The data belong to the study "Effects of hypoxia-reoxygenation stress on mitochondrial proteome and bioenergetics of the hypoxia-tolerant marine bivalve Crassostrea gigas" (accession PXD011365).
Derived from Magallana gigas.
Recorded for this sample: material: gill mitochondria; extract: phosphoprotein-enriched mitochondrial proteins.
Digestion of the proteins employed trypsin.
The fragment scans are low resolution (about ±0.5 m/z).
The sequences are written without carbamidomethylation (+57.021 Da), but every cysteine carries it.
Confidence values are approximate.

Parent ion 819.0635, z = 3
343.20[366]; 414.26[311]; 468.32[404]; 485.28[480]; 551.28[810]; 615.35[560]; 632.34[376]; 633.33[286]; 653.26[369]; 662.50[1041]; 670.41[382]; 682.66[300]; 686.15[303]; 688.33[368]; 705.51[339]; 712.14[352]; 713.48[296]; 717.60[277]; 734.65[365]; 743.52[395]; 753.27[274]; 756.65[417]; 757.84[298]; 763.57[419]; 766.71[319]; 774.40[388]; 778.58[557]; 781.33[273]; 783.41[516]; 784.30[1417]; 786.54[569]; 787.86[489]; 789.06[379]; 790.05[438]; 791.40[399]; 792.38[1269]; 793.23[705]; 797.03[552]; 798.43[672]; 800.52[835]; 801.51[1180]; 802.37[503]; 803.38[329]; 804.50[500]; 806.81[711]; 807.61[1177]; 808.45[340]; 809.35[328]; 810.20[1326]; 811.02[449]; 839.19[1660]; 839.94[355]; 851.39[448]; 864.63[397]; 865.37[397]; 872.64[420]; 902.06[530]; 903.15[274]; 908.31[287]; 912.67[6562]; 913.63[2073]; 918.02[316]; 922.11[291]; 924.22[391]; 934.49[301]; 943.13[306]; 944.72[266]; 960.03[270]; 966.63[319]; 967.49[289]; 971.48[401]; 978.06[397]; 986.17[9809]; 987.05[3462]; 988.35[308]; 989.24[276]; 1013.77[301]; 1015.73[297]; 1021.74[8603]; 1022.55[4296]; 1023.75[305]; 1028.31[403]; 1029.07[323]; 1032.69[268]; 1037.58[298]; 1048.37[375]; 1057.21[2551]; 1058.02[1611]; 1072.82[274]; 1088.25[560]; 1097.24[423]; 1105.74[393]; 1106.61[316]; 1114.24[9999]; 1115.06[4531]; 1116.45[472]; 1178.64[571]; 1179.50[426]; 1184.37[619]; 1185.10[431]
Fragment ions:
- y4, 551.28
- y13++, 839.19
- y14++, 912.67
- y15++, 986.17
- y16++, 1021.74
- y17++, 1057.21
- y18++, 1114.24
- b3, 343.20
- b4, 414.26
- b5, 485.28
- b6, 632.34
ID: VENAAFFNEESFLKYDQLYK
ID confidence: very strong
Mass error: -2.3 ppm; Bond coverage: 7 of 19; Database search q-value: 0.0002; Observed mass: 2454.169 Da